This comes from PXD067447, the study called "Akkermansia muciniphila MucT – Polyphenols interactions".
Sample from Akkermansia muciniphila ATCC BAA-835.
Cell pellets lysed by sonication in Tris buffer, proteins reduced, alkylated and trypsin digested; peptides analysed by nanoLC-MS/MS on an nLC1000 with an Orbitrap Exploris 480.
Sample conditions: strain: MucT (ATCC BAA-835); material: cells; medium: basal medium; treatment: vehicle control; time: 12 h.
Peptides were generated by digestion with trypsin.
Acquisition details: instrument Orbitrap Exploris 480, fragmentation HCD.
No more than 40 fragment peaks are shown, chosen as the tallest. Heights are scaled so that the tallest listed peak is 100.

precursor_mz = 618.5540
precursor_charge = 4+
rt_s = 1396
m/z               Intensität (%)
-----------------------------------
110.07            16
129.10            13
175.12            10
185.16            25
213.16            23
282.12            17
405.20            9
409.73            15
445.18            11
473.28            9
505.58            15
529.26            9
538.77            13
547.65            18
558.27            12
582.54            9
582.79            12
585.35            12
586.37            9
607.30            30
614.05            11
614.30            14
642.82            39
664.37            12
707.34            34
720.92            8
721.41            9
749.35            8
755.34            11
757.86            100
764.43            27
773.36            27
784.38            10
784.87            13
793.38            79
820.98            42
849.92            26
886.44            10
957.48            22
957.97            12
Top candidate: GSHYLSQLATEAHEESRETVAR
Match probability: 0.99
Runners-up: n/a
Mods: none
Molecular formula: C103H163N33O38
Matched intensity: 73%
Cleavages seen: 13 of 21
Protein: Cysteine desulfurase (Amuc_0193, B2UM88)
Location: 56-77
Neutral mass: 2470.187 Da
Peaks accounted for:
m/z 175.12: y1 +R
m/z 409.73: y7++
m/z 538.77: y9++ +EE
m/z 607.30: y10++ +H
m/z 405.20: y10+++
m/z 642.82: y11++ +A
m/z 707.34: y12++ +E
m/z 757.86: y13++ +T
m/z 505.58: y13+++
m/z 793.38: y14++ +A
m/z 529.26: y14+++
m/z 849.92: y15++ +L
m/z 582.54: y20++++
m/z 282.12: b3 +GSH
m/z 445.18: b4 +Y
m/z 558.27: b5 +L
m/z 773.36: b7 +SQ
m/z 886.44: b8 +L
m/z 957.48: b9 +A
m/z 749.35: y13-NH3++
m/z 784.38: y14-H2O++
m/z 784.87: y14-NH3++
m/z 755.34: b7-H2O
m/z 614.05: parent-H2O++++
m/z 614.30: parent-NH3++++
m/z 110.07: imm. H
m/z 582.79: y20++++ isotope